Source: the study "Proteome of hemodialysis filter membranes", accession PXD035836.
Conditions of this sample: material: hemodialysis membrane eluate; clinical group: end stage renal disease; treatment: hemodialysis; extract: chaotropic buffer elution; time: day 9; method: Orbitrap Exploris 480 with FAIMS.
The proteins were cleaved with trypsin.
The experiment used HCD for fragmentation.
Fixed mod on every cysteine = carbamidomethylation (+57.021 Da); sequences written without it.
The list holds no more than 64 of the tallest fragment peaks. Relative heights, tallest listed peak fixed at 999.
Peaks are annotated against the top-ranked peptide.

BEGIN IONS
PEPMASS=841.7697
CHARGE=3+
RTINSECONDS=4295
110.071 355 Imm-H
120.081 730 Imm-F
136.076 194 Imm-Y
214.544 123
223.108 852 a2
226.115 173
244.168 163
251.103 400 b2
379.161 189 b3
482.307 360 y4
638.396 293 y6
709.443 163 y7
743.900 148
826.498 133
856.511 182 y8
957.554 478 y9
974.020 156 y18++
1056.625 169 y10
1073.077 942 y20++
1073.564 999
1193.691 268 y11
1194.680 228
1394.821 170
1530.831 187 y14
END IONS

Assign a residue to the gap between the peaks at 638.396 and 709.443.
Taking the difference yields 71.047, in agreement with alanine (A), residue mass 71.037.

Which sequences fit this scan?
1. SYQPTMEGVHTVHVTFAGVPIPR (confidence 99%)

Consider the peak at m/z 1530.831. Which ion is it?
The identity of the m/z 1530.831 peak is y14: the last 14 residues (HTVHVTFAGVPIPR), charge 1+.

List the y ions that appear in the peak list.
y4, y6, y7, y8, y9, y10, y11, y14, y18 and y20.

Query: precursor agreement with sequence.
The error is +5.2 ppm relative to the theoretical m/z of 841.7653.